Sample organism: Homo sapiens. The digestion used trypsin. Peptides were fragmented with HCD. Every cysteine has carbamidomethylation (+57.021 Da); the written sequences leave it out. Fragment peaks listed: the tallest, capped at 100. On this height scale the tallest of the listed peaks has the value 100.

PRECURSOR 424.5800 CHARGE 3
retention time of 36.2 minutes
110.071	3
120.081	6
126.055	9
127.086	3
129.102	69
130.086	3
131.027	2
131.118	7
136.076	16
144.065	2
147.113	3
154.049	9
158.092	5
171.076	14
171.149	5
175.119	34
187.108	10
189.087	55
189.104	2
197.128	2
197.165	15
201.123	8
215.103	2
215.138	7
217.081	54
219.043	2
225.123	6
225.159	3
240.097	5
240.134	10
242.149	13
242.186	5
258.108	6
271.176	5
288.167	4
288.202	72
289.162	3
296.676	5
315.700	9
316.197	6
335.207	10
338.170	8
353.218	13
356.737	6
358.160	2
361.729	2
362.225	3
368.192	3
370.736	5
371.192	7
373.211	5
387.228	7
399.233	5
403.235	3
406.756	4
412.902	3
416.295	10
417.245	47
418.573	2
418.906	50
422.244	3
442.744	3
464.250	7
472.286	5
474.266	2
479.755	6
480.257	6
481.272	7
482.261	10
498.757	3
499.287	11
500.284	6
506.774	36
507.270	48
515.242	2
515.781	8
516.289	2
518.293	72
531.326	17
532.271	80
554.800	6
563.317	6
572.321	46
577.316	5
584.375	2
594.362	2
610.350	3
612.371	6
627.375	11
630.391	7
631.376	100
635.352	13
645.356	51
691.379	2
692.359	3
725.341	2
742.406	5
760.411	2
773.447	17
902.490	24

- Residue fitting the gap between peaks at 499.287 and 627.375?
  The step is 128.088; lysine (K) has residue mass 128.095 and matches it.

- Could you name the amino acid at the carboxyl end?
  R, arginine.

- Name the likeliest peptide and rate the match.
  KLQEKLDELR
Est. probability: 0.99

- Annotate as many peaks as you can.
  175.12 = y1; 288.20 = y2; 417.25 = y3; 532.27 = y4; 645.36 = y5; 773.45 = y6; 387.23 = y6^2; 902.49 = y7; 515.78 = y8^2; 572.32 = y9^2; 242.19 = b2; 499.29 = b4; 627.38 = b5; 370.74 = b6^2; 158.09 = y1-NH3; 271.18 = y2-NH3; 399.23 = y3-H2O; 515.24 = y4-NH3; 442.74 = y7-H2O^2; 506.77 = y8-H2O^2; 507.27 = y8-NH3^2; 563.32 = y9-H2O^2; 225.16 = b2-NH3; 353.22 = b3-NH3; 481.27 = b4-H2O; 482.26 = b4-NH3; 610.35 = b5-NH3; 361.73 = b6-H2O^2; 362.23 = b6-NH3^2; 418.57 = prec-H2O^3; 418.91 = prec-NH3^3; 240.10 = QE-H2O internal; 242.15 = LQ internal; 258.11 = QE internal; 358.16 = LDE internal; 371.19 = LQE internal

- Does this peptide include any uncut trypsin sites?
  2 missed: after K1 and K5.

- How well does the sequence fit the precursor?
  The theoretical m/z is 424.5821, which gives an error of -5.0 ppm.

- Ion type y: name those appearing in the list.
  y1, y2, y3, y4, y5, y6, y7, y8 and y9.